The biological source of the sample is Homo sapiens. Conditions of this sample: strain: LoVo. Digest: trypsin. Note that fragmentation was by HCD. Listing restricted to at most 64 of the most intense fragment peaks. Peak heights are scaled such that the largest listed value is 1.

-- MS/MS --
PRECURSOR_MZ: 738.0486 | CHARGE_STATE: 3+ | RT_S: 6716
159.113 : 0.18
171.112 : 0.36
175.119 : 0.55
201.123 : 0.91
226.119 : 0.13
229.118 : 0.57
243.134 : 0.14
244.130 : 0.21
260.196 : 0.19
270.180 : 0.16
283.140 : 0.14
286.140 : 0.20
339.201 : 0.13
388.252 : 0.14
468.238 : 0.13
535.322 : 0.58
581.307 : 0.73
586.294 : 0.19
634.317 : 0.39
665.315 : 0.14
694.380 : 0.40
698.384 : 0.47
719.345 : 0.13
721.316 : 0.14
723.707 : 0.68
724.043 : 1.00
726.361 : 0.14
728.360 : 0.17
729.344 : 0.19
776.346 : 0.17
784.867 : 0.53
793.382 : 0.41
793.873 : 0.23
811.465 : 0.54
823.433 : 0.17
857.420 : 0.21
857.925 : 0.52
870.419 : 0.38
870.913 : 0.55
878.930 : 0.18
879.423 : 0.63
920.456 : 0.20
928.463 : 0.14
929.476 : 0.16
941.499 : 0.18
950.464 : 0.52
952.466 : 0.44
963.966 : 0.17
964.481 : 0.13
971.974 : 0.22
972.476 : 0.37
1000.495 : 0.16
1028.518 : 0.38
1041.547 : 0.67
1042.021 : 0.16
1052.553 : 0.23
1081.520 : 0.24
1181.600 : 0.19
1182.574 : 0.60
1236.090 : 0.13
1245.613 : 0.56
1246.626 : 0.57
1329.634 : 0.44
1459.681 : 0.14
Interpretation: IGVSVK[Carbamyl]QQFTEEEIYKDR (medium, 75%); else [Carbamyl]-IGVSVKQQFTEEEIYKDR (very low, 20%)
The peaks do not settle the modification site.
Protein match: RNA polymerase II-associated factor 1 homolog (PAF1, Q8N7H5) | Organism: Homo sapiens
Fragment annotation for the first candidate: 175.12: y1, 581.31: y4, 694.38: y5, 823.43: y6, 952.47: y7, 1081.52: y8, 1182.57: y9, 1329.63: y10, 665.32: y10(2+), 729.34: y11(2+), 793.38: y12(2+), 878.93: y13(2+), 928.46: y14(2+), 971.97: y15(2+), 171.11: b2, 270.18: b3, 784.87: y12-NH3(2+), 870.42: y13-NH3(2+), 339.20: b4-H2O, 226.12: internal-GVS-H2O, 244.13: internal-GVS, 972.48: y15(2+)+i